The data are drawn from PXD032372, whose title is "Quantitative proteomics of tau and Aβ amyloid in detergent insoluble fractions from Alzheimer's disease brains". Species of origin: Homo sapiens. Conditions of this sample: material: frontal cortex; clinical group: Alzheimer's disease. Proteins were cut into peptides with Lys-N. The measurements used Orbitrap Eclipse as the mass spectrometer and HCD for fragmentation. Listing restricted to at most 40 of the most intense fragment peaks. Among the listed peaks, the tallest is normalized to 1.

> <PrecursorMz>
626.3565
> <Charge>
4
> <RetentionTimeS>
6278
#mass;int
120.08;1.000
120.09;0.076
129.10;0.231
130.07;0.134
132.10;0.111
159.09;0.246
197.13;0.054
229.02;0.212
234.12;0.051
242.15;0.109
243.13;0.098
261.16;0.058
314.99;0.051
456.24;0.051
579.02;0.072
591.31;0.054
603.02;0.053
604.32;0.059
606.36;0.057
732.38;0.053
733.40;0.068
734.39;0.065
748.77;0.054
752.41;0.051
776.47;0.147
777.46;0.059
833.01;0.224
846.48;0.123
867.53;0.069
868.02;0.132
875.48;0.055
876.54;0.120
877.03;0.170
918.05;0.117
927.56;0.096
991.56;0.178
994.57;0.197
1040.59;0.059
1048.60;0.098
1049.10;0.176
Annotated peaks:
120.08	imm F
132.10	y1
242.15	y2-H2O
243.13	y2-NH3
752.41	y13-H2O++
776.47	b14++
833.01	b15++
867.53	b16-H2O++
868.02	b16-NH3++
876.54	b16++
918.05	b17-H2O++
991.56	b18++
1048.60	b19++
1049.10	b19++ 13C
Peptide matches:
1. KLKDLGNLVLRPFGLSTENFQI: 90%
Mods: none; Formula: C115H188N30O32; Mass error: -1.5 ppm; Matched intensity: 52%; Backbone bonds with an ion: 6 of 21; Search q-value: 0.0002; Species: Homo sapiens; Measured neutral mass: 2501.397 Da